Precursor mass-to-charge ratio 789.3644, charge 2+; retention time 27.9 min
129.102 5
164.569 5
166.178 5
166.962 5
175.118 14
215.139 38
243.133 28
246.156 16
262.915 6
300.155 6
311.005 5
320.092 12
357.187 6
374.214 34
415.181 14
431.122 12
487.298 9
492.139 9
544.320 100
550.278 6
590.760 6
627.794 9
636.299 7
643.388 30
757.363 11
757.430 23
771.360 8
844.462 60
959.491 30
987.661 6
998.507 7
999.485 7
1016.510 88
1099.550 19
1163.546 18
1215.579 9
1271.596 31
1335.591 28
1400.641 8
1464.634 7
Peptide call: IEGDM[Oxidation]GDSNVGLQAR 99%
Modifications: oxidation on M5
Molecular formula: C62H104N20O26S
Mass error: -0.6 ppm
Share of listed intensity explained: 86%
Taxon: Prevotella intermedia
Measured neutral mass: 1576.714 Da
Termini: one end was not made by the enzyme
Stretches of unproven order: none
Labelled peaks:
ion	m/z
y5	544.320
y10	1016.510
y8	844.462
a2	215.139
y3	374.214
y13-CH4SO	1271.596
y9	959.491
y6	643.388
b2	243.133
y13	1335.591
y7	757.430
y11-CH4SO	1099.550
y11	1163.546
y2	246.156
y1	175.118
b4	415.181
internal GDM[Oxidation]	320.092
prec-CH4SO++	757.363
y4	487.298
y14-CH4SO	1400.641
y10-NH3	999.485
y10-H2O	998.507
y14	1464.634
b3	300.155
y3-NH3	357.187

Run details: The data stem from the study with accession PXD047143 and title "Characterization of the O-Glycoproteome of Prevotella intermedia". Sample source (organism): Prevotella intermedia ATCC 25611 = DSM 20706. Enzymatic digestion was performed using trypsin. Mass spectrometer used: Orbitrap Fusion Lumos.